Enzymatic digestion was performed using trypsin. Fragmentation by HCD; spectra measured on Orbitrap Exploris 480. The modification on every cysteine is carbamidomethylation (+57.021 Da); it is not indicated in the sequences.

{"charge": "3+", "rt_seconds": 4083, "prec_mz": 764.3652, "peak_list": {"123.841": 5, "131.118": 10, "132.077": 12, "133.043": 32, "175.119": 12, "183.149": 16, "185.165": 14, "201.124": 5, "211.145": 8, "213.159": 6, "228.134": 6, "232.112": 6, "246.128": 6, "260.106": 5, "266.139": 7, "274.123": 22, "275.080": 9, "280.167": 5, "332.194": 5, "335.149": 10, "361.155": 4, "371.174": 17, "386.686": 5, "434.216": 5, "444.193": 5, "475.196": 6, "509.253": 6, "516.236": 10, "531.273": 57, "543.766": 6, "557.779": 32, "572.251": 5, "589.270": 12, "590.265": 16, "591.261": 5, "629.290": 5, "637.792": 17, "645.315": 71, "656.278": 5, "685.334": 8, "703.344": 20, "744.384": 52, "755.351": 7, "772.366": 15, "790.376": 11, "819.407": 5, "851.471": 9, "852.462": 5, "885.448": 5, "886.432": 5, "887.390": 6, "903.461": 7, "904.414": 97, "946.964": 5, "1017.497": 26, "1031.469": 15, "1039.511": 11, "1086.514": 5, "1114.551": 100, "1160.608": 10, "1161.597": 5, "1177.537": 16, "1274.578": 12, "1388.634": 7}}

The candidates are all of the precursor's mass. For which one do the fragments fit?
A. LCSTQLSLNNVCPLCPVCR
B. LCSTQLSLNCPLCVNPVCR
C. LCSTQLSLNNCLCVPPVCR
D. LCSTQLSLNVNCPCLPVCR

Choose B, LCSTQLSLNCPLCVNPVCR. Tally of matched b and y ions: 15 for A, 22 for B, 15 for C and 15 for D.

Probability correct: 0.99
What each peak is: 1114.551 is y(9), 904.414 is y(7), 645.315 is y(5), 531.273 is y(4), 744.384 is y(6), 133.043 is imm(C(cam)), 557.779 is y(9)^2, 1017.497 is b(9), 274.123 is b(2), 703.344 is b(6), 637.792 is y(10)^2, 371.174 is internal CPL, 183.149 is internal PL-28, 1177.537 is b(10), 590.265 is b(5), 772.366 is b(7)-18, 175.119 is y(1), 1274.578 is b(11), 790.376 is b(7), 335.149 is y(2), 275.080 is internal NC, 685.334 is b(6)-18, 211.145 is internal PL, 266.139 is y(4)^2, 1388.634 is y(11), 903.461 is b(8), 246.128 is a(2), 232.112 is internal CV-28, 228.134 is internal LN, 887.390 is y(7)-17, 475.196 is internal SLNC, 509.253 is y(8)^2, 201.124 is internal LS, 572.251 is b(5)-18, 885.448 is b(8)-18, 886.432 is b(8)-17, 260.106 is internal CV, 444.193 is b(4)-18, 434.216 is y(3), 361.155 is b(3)